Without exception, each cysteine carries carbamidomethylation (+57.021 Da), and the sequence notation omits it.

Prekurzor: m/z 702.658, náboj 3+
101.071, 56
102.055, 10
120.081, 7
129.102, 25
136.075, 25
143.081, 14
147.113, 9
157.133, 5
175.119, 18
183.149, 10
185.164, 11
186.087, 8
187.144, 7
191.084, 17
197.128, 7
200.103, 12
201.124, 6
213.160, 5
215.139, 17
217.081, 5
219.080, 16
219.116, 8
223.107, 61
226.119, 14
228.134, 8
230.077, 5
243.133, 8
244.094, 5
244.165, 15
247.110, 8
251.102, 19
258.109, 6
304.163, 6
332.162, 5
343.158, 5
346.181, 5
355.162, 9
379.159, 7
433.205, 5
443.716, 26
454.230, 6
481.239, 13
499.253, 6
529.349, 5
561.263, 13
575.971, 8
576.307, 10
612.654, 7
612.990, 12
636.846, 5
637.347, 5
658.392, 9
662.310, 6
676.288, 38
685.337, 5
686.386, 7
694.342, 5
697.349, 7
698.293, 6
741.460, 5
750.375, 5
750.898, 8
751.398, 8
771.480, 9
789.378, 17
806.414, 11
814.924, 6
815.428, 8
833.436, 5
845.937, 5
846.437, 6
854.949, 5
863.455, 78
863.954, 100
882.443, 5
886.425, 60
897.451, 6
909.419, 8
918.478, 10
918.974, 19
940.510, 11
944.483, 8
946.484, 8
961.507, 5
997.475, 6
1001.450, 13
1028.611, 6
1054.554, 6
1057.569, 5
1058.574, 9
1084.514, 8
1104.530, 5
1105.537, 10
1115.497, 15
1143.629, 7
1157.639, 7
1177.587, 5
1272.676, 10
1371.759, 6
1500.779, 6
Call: ELANAYSELNDPLDQEER
Estimated confidence: about even, 50%
Could also be: ELANAYSELNDPIDQEER (about even, 50%)
Neutral mass: 2104.952 Da
Peak assignments (top candidate): 101.071 is immonium Q | 102.055 is a1 | 136.075 is immonium Y | 175.119 is y1 | 215.139 is a2 | 243.133 is b2 | 304.163 is y2 | 343.158 is internal LND | 433.205 is y3 | 443.716 is y7(2+) | 454.230 is internal PLDQ | 481.239 is b5-H2O | 499.253 is b5 | 561.263 is y4 | 662.310 is b6 | 676.288 is y5 | 789.378 is y6 | 886.425 is y7 | 1001.450 is y8 | 1115.497 is y9
Likely interfering peptide: SYQPQEVEDEKIEQLLR [z=3] - 251.102 is b2 | 379.159 is b3 | 529.349 is y4 | 658.392 is y5 | 1028.611 is y8 | 1143.629 is y9 | 1272.676 is y10

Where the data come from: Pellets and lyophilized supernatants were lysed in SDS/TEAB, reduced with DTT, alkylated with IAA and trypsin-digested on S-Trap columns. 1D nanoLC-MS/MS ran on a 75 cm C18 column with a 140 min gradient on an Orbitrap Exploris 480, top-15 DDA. Proteins were subjected to digestion with trypsin. How were the spectra acquired? On Orbitrap Exploris 480, using HCD.